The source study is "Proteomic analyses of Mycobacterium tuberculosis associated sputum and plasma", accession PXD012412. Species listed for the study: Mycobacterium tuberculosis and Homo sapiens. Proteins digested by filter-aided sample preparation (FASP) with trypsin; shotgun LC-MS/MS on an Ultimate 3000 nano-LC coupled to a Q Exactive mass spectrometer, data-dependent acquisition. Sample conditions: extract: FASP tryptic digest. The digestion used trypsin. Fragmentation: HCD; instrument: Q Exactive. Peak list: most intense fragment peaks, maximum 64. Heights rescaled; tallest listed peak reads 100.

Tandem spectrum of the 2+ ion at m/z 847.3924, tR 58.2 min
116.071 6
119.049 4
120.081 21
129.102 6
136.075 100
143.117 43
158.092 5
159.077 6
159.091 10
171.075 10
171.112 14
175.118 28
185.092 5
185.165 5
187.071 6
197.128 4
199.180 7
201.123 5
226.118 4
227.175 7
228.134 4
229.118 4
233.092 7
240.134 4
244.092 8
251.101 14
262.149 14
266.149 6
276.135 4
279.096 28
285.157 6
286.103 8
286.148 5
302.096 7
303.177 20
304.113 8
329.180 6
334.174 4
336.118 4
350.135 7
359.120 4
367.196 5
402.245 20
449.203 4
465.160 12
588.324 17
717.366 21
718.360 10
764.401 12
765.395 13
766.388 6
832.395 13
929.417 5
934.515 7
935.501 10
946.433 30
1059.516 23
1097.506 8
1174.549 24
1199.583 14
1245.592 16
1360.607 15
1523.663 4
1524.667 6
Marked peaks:
175.118 → y1 +R
303.177 → y2 +Q
402.245 → y3 +V
588.324 → y4 +W
717.366 → y5 +E
832.395 → y6 +D
946.433 → y7 +N
1059.516 → y8 +L
1174.549 → y9 +D
1245.592 → y10 +A
1360.607 → y11 +D
1523.663 → y12 +Y
171.112 → b2 +GI
334.174 → b3 +Y
449.203 → b4 +D
158.092 → y1-NH3
286.148 → y2-NH3
929.417 → y7-NH3
143.117 → a2
159.077 → internal-DA-CO
187.071 → internal-DA
201.123 → internal-DL-CO
228.134 → internal-LN
229.118 → internal-DL
251.101 → internal-YD-CO
279.096 → internal-YD
302.096 → internal-DAD
350.135 → internal-YDA
359.120 → internal-NDE
465.160 → internal-YDAD
136.075 → immonium Y
159.091 → immonium W
1524.667 → y12 13C
Likeliest peptide: GIYDADLNDEWVQR - 99%
Modified residues: none
Calculated monoisotopic mass: 1692.7744 Da
Intensity explained: 69%
Cleavages seen: 12 of 13
Observed mass: 1692.770 Da
Termini: one end was not made by the enzyme
Order not shown by the fragments: G1-I2